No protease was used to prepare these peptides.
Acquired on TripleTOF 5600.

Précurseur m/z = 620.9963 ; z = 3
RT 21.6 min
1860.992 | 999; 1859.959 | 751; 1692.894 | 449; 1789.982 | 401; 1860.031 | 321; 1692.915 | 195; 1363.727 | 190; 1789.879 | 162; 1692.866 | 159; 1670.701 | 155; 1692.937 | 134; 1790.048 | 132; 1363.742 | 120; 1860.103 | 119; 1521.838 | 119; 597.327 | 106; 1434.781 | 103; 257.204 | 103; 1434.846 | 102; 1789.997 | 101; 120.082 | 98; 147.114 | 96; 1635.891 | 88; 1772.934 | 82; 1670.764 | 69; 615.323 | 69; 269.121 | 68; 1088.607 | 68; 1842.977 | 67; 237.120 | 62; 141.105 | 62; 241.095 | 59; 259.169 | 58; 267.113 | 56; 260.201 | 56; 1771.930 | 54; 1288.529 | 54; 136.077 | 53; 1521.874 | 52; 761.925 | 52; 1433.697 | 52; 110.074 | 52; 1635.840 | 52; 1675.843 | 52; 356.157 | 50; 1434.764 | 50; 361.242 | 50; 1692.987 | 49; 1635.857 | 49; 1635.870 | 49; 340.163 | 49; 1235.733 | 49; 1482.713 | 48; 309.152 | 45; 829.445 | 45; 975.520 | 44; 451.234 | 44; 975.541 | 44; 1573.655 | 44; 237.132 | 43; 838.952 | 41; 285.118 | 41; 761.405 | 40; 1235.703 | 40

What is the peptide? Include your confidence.
APGNSAGAFLIRESETLK
Match probability: 0.99
Not ruled out: none close

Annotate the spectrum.
120.082 = F immonium, 141.105 = a2+, 147.114 = y1+, 237.132 = y4-NH3++, 260.201 = y2+, 340.163 = b4+, 356.157 = internal PGNS, 361.242 = y3+, 615.323 = parent-NH3+++, 761.405 = y14++, 975.541 = y8+, 1235.703 = y10+, 1363.742 = y12+, 1434.781 = y13+, 1482.713 = b15-H2O+, 1521.838 = y14+, 1635.870 = y15+, 1675.843 = y16-NH3+, 1692.894 = y16+, 1771.930 = y17-H2O+, 1772.934 = y17-NH3+, 1860.992 = parent+

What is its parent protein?
Tyrosine-protein kinase Lyn (LYN, P07948), residues 145 to 162.

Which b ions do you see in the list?
b4.